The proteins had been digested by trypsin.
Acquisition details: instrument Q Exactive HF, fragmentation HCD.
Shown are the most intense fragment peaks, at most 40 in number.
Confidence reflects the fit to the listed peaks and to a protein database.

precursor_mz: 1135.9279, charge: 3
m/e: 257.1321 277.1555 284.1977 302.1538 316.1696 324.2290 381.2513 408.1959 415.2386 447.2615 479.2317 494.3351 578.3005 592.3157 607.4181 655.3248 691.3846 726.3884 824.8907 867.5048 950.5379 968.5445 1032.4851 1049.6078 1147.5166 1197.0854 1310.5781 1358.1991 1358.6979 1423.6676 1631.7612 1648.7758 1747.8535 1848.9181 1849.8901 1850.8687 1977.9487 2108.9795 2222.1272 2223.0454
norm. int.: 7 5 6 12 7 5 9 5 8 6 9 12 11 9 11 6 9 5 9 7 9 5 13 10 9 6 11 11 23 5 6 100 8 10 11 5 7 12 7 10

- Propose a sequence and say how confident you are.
  VAMLYLPLIGIIMETVPQLYDFTETHNQR (high, 99%)

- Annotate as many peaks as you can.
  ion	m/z
internal LY	277.1555
internal LIG	284.1977
b3	302.1538
internal AML	316.1696
internal LPL	324.2290
internal PLIG	381.2513
internal MLY	408.1959
b4	415.2386
internal AMLY	479.2317
internal PLIGI	494.3351
b5	578.3005
internal PLIGII	607.4181
y5	655.3248
b6	691.3846
y13^2	824.8907
y8	1032.4851
y9	1147.5166
y10	1310.5781
y23^2	1358.1991
y23^2+i	1358.6979
y11	1423.6676
y13-NH3	1631.7612
y13	1648.7758
y14	1747.8535
y16	1977.9487
y17	2108.9795

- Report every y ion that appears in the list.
  y5, y8, y9, y10, y11, y13, y14, y16, y17 and y23.

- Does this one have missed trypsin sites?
  None were missed.

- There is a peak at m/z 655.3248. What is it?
  The peak at m/z 655.3248 is y5: the last 5 residues (THNQR), charge 1+.